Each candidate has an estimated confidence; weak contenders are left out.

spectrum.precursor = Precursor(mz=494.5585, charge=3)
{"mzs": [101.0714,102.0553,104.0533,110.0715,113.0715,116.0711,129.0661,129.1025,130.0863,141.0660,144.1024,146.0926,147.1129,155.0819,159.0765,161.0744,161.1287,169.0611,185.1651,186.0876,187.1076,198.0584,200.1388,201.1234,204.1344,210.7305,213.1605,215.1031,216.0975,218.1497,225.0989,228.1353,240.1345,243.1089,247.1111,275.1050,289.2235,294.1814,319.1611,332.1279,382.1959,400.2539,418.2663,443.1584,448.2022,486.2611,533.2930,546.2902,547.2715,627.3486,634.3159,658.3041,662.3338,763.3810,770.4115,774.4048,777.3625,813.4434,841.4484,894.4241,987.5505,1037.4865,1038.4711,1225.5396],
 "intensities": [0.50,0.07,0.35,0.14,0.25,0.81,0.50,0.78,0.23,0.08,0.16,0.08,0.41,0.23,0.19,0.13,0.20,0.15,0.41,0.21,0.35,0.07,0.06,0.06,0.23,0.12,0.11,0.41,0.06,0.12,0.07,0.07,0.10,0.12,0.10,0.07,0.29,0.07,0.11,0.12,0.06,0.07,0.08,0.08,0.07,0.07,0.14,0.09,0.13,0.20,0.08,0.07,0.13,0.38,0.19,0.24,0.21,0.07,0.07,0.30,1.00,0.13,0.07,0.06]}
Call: AGQGME(+14.02)MTEDEK(+14.02)K
Confidence: tentative
Not ruled out: AGQGME(+14.02)MTEDE(+14.02)KK, speculative
Precursor neutral mass: 1480.654 Da
What each peak is, assuming the first: 101.07 (a2), 102.06 (immonium E), 104.05 (immonium M), 129.07 (b2), 129.10 (y1-H2O), 130.09 (y1-NH3), 147.11 (y1), 201.12 (y3-NH3^2+), 243.11 (internal GQG), 289.22 (y2), 332.13 (internal GME(+14.02)), 382.20 (y6^2+), 400.25 (y3-H2O), 418.27 (y3), 533.29 (y4), 662.33 (y5), 763.38 (y6), 894.42 (y7), 1037.49 (y8), 1225.54 (y10)

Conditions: In terms of species, the sample is from Bacillus subtilis subsp. subtilis str. 168. Experimental condition: strain: 168. Proteins were proteolysed with trypsin. Mass spectrometer: Q Exactive.